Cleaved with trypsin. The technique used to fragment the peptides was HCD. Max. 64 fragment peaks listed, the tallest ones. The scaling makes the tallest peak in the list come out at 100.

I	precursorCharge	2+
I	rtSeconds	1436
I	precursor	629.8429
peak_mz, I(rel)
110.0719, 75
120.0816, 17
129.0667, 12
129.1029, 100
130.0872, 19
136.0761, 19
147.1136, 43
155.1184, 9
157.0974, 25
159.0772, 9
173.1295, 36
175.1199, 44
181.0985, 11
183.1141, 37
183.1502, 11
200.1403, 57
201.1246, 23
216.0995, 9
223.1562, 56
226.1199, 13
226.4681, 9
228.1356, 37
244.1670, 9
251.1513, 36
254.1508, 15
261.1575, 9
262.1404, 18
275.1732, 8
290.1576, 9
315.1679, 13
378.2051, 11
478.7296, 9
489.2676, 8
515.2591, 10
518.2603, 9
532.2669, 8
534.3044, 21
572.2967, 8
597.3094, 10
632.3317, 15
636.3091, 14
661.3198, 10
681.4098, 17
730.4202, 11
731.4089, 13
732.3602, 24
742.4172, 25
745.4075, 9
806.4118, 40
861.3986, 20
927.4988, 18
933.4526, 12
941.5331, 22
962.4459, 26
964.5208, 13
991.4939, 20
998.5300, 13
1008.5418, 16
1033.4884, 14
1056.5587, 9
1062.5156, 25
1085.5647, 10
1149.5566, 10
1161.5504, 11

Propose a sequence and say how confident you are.
HITYLIEQNK
Reliability: 0.99

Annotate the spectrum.
110.0719 is imm(H); 129.1029 is y1-H2O+; 130.0872 is y1-NH3+; 136.0761 is imm(Y); 147.1136 is y1+; 223.1562 is a2+; 251.1513 is b2+; 261.1575 is y2+; 378.2051 is int ITY; 515.2591 is b4+; 518.2603 is y4+; 998.5300 is b8+; 1008.5418 is y8+

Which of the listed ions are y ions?
y1, y2, y4 and y8.

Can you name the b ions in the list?
b2, b4 and b8.

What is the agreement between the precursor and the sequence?
m/z calculated: 629.8431. Resulting error: -0.4 ppm.